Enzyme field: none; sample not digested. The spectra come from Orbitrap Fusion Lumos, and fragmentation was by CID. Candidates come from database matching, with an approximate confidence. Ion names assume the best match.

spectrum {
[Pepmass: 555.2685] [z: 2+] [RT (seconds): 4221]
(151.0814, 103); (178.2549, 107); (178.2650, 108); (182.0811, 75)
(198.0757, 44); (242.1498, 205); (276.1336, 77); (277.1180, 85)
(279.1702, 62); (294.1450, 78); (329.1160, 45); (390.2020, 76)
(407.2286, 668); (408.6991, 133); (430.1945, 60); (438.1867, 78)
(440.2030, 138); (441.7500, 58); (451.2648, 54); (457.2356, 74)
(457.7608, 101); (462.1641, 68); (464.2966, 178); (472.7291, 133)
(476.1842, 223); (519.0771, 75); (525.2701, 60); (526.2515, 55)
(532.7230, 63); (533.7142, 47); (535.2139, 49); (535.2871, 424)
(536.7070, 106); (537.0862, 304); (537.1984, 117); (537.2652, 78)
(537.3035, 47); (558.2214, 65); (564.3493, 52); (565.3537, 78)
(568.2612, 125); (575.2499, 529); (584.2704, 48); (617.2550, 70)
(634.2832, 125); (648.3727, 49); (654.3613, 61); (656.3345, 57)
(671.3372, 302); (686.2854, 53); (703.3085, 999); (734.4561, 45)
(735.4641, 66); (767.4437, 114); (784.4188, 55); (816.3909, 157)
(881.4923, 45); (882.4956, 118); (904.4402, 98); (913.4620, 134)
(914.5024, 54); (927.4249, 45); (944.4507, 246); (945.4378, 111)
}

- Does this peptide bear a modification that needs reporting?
  Yes - oxidation on M4.

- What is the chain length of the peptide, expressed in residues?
  It contains 9 residues.

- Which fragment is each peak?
  294.1450 = y2; 407.2286 = y3; 535.2871 = y4; 648.3727 = y5; 462.1641 = b4; 575.2499 = b5; 703.3085 = b6; 816.3909 = b7; 944.4507 = b8; 276.1336 = y2-H2O; 277.1180 = y2-NH3; 390.2020 = y3-NH3; 558.2214 = b5-NH3; 686.2854 = b6-NH3; 927.4249 = b8-NH3; 242.1498 = int IQ

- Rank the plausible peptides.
  AENM(+15.99)IQLQF
Est. probability: 99%
Alternative assignments: none

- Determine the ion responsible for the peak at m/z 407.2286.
  At m/z 407.2286: y3, corresponding to the last 3 residues (LQF), charge 1+.